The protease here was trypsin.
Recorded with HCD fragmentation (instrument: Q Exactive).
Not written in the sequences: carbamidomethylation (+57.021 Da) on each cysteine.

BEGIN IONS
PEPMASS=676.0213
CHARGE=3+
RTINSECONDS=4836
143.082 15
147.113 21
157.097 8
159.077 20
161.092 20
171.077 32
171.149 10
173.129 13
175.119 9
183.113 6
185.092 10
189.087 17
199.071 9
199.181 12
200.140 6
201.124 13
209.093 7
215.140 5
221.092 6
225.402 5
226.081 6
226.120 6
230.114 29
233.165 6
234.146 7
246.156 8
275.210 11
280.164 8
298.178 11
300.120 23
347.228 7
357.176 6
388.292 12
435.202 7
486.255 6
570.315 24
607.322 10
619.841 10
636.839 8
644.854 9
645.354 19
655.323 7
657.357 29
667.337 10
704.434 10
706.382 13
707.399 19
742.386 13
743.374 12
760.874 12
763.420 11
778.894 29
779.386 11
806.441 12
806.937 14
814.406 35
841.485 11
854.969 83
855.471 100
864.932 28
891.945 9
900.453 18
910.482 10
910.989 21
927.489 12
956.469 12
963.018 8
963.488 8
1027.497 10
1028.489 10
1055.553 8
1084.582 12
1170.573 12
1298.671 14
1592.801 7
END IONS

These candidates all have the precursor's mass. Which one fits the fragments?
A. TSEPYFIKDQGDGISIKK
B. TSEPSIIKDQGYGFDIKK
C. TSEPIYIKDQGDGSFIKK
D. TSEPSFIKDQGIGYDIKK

Answer: B
How many b and y ions match? 7 for A, 14 for B, 7 for C and 7 for D.

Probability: 0.99
Fragment matches: 855.471 is y15++ iso1 | 854.969 is y15++ | 171.077 is b2-H2O | 570.315 is y15+++ | 300.120 is b3-H2O | 147.113 is y1 | 161.092 is a2 | 707.399 is y6 | 189.087 is b2 | 806.937 is y14++ iso1 | 1298.671 is y11 | 706.382 is y12++ | 806.441 is y14++ | 388.292 is y3 | 927.489 is y8 | 1170.573 is y10 | 275.210 is y2 | 298.178 is int PSI | 1055.553 is y9 | 280.164 is int PSI-H2O | 963.018 is y17++ | 486.255 is b9++